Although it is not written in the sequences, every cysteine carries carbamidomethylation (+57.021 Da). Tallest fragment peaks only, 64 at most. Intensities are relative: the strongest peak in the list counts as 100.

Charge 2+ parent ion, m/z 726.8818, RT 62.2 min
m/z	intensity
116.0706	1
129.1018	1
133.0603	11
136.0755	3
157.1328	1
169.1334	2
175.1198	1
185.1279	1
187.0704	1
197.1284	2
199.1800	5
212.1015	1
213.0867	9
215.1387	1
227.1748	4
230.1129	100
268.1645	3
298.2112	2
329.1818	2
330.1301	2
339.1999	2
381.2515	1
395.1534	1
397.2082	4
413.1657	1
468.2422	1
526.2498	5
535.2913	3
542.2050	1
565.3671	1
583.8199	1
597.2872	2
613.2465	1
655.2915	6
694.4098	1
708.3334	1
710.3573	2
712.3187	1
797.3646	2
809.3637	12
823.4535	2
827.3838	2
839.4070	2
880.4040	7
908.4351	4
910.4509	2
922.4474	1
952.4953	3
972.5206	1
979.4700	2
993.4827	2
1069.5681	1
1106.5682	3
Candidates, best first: {"LIAPVAEEEATVPN": "confident, 99%"}
Mods: none
Molecular formula: C64H105N15O23
Monoisotopic mass: 1451.7508 Da
Mass error: -1.2 ppm
Share of listed intensity explained: 73%
Observed mass: 1451.749 Da
Cleavage: one end was not made by the enzyme
Order taken from the database: P4-A6, A10-T11
Peak identities: 133.0603 = y1 | 157.1328 = internal IA-CO | 169.1334 = internal PV-CO | 185.1279 = internal IA | 197.1284 = internal PV | 199.1800 = a2 | 212.1015 = y2-H2O | 213.0867 = y2-NH3 | 227.1748 = b2 | 230.1129 = y2 | 268.1645 = internal APV | 298.2112 = b3 | 329.1818 = y3 | 330.1301 = internal AEE | 339.1999 = internal APVA | 381.2515 = internal IAPV | 397.2082 = internal PVAE | 526.2498 = internal PVAEE | 565.3671 = b6 | 655.2915 = internal PVAEEE | 694.4098 = b7 | 823.4535 = b8 | 952.4953 = b9 | 1106.5682 = b11-H2O

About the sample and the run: The sample under study is from Homo sapiens. Experimental condition: material: laser-microdissected kidney biopsy tissue (FFPE); clinical group: idiopathic nephrotic syndrome. Protease: trypsin. The instrument in this experiment was Orbitrap Exploris 480; ions were fragmented by HCD.